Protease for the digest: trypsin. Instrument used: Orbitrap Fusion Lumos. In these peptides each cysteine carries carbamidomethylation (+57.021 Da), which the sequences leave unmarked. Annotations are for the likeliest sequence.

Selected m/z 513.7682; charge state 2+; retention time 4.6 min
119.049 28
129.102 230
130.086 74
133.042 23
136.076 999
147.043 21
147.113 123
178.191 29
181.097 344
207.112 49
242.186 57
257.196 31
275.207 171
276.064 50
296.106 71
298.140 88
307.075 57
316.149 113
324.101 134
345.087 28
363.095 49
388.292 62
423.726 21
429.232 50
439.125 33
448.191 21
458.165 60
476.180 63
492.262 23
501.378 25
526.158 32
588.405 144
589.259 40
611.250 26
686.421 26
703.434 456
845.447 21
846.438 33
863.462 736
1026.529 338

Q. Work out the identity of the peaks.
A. y(1)-H2O (129.102), y(1)-NH3 (130.086), imm C(cam) (133.042), imm Y (136.076), y(1) (147.113), internal-LK (242.186), y(2)-H2O (257.196), y(2) (275.207), internal-CD (276.064), a(2) (296.106), internal-DSL-H2O (298.140), internal-DSL (316.149), b(2) (324.101), internal-CDS-H2O (345.087), internal-CDS (363.095), y(3) (388.292), y(7)-NH3(2+) (423.726), internal-DSLL (429.232), b(3) (439.125), internal-CDSL (476.180), y(4) (501.378), b(4) (526.158), y(5) (588.405), y(6) (703.434), y(7)-H2O (845.447), y(7)-NH3 (846.438), y(7) (863.462), parent (1026.529)

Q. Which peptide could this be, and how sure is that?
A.
  YCDSLLKK (prob. 99%)

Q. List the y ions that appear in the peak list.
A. y1, y2, y3, y4, y5, y6 and y7.

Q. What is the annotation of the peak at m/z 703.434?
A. The peak at m/z 703.434 is y(6): the last 6 residues (DSLLKK), charge 1+.